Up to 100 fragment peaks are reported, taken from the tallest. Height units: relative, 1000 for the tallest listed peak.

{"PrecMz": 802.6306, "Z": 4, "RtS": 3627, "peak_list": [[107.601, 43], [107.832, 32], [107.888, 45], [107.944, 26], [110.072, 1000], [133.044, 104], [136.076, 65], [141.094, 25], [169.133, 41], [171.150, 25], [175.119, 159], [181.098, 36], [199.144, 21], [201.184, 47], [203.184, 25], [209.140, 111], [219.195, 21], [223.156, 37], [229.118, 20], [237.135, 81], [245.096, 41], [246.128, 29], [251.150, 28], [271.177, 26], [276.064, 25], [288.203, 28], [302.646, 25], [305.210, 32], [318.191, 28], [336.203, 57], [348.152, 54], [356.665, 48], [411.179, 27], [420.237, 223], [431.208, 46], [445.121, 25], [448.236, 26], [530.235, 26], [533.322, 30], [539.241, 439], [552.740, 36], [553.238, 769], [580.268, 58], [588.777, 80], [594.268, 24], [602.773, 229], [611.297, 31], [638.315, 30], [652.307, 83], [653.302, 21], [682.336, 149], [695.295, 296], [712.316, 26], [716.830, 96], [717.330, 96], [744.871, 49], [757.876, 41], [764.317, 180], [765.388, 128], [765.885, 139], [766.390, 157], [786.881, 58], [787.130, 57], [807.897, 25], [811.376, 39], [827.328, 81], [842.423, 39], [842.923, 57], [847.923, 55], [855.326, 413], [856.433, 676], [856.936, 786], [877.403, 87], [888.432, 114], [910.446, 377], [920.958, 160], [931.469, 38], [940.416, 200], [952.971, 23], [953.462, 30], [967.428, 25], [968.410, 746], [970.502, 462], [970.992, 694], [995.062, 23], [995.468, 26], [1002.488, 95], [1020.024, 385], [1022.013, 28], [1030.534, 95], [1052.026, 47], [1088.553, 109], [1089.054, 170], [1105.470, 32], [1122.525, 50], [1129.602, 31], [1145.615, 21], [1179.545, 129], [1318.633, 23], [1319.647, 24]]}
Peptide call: (+304.21)-DC(+57.02)DC(+57.02)LHVVEPM(+15.99)PVRGPDVEAYC(+57.02)LR (confident)
Modified residues: an iTRAQ 8-plex tag on the N-terminus, carbamidomethylation on C2, carbamidomethylation on C4, oxidation on M11 and carbamidomethylation on C22
Monoisotopic mass: 3206.4924 Da
Explained intensity: 68%
Bond coverage: 19 of 23
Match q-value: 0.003
Observed mass: 3206.493 Da
Explained peaks: 110.072 [imm(H)], 133.044 [imm(C(cam))], 136.076 [imm(Y)], 171.150 [int(VV-CO)], 175.119 [y1], 199.144 [int(VV)], 209.140 [int(HV-CO)], 223.156 [int(LH-CO)], 229.118 [int(VE)], 237.135 [int(HV)], 245.096 [int(PM(+15.99))], 251.150 [int(LH)], 271.177 [y2-NH3], 276.064 [int(C(+57.02)D)], 288.203 [y2], 305.210 [cleaved tag], 336.203 [int(HVV)], 411.179 [int(C(+57.02)LH)], 420.237 [b1], 431.208 [y3-NH3], 448.236 [y3], 553.238 [b6++], 580.268 [b2], 594.268 [y4-NH3], 602.773 [b7++], 611.297 [y4], 652.307 [b8++], 682.336 [y5], 695.295 [b3], 716.830 [b9++], 717.330 [b9++ iso1], 757.876 [y13-NH3++], 766.390 [y13++], 811.376 [y6], 827.328 [a4], 855.326 [b4], 856.433 [y15-CH4SO++], 856.936 [y15-CH4SO++ iso1], 888.432 [y15++], 910.446 [y7], 940.416 [a5], 968.410 [b5], 1002.488 [y17++], 1020.024 [y18-CH4SO++], 1052.026 [y18++], 1105.470 [b6], 1122.525 [y9], 1179.545 [y10], 1318.633 [y11-NH3], 1319.647 [y11-NH3 iso1]

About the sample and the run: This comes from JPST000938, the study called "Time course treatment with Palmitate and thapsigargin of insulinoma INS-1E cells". Derived from Rattus rattus. Sample details: material: INS-1E insulinoma cells; strain: INS-1E. Digestion of the proteins employed trypsin. MS2 spectra: HCD, acquired on LTQ Orbitrap Velos.